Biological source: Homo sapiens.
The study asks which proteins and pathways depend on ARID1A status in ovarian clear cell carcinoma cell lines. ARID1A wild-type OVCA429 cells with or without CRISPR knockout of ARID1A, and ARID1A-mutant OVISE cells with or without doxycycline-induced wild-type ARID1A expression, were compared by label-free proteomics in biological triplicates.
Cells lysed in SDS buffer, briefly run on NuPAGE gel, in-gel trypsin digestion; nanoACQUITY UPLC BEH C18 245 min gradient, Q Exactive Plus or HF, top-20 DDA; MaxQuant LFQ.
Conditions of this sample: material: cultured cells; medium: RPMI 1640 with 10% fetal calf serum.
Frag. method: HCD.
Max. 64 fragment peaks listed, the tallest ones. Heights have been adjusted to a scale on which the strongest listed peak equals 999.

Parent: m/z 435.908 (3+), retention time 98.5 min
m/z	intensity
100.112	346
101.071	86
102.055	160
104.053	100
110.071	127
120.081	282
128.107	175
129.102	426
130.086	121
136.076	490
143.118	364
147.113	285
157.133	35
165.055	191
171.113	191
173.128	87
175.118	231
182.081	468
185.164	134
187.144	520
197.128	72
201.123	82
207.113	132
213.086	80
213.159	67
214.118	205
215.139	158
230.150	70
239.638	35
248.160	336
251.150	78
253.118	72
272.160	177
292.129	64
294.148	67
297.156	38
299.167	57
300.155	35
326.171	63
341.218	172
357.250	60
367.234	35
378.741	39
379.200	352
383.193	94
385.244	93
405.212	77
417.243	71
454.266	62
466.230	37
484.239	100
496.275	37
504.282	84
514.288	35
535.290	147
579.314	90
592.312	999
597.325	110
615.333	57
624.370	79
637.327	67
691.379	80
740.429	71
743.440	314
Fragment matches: 102.055 [imm(E)]; 104.053 [imm(M)]; 129.102 [y1-H2O]; 130.086 [y1-NH3]; 147.113 [y1]; 187.144 [a2]; 197.128 [b2-H2O]; 214.118 [int(VGG)]; 215.139 [b2]; 230.150 [y2-H2O]; 239.638 [y4++]; 248.160 [y2]; 272.160 [b3]; 300.155 [int(GIE)]; 357.250 [a4]; 367.234 [b4-H2O]; 379.200 [y3]; 385.244 [b4]; 496.275 [b5-H2O]; 514.288 [b5]; 535.290 [y5]; 592.312 [y6]; 597.325 [b6-H2O]; 615.333 [b6]; 691.379 [y7]
Ranked matches:
1. TLGIETVGGVMTK, very high
Modified residues: none
Monoisotopic mass: 1304.7010 Da
Share of listed intensity explained: 47%
Backbone bonds with an ion: 11 of 12
Organism: Homo sapiens
Order taken from the database: T1-L2